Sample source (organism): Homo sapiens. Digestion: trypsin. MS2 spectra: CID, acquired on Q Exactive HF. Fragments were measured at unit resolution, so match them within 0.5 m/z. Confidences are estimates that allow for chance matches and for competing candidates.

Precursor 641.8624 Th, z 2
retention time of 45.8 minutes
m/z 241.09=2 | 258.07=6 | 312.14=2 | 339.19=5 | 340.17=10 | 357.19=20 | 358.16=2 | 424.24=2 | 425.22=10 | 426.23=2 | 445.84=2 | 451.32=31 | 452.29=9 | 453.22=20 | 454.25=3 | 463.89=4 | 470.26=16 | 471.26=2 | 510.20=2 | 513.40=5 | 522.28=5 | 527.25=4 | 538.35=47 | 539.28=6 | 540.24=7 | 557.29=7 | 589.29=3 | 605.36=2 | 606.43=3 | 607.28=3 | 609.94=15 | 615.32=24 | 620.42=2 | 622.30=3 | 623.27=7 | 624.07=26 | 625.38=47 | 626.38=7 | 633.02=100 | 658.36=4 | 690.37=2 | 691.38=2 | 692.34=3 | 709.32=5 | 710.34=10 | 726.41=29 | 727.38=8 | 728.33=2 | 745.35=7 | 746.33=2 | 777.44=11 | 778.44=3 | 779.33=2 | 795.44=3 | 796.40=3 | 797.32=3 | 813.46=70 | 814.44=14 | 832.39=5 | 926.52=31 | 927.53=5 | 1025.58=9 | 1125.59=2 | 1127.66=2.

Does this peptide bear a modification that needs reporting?
Yes - a TMTpro tag on K9.

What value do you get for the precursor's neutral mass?
1281.710 Da. Working: subtract the proton mass 1.00728 from the m/z, then multiply by 2.

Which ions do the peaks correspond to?
y1: 451.32
y2: 538.35
y3: 625.38
y4: 726.41
y5: 813.46
y6: 926.52
y6 2+: 463.89
y7: 1025.58
y7 2+: 513.40
b2: 258.07
b3: 357.19
b4: 470.26
b5: 557.29
b6: 658.36
b7: 745.35
b8: 832.39
y4-NH3: 709.32
y5-H2O: 795.44
y5-NH3: 796.40
b2-NH3: 241.09
b3-H2O: 339.19
b3-NH3: 340.17
b4-NH3: 453.22
b5-NH3: 540.24
precursor-H2O 2+: 633.02
b3 iso1: 358.16
b4-NH3 iso1: 454.25
b4 iso1: 471.26
y3 iso1: 626.38
b7 iso1: 746.33
y5 iso1: 814.44
y6 iso1: 927.53

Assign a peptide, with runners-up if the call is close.
* QEVISTSSK(+304.21) 0.99

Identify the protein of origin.
Small ribosomal subunit protein RACK1 (RACK1, P63244), residues 272 to 280.

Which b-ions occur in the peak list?
b2, b3, b4, b5, b6, b7 and b8.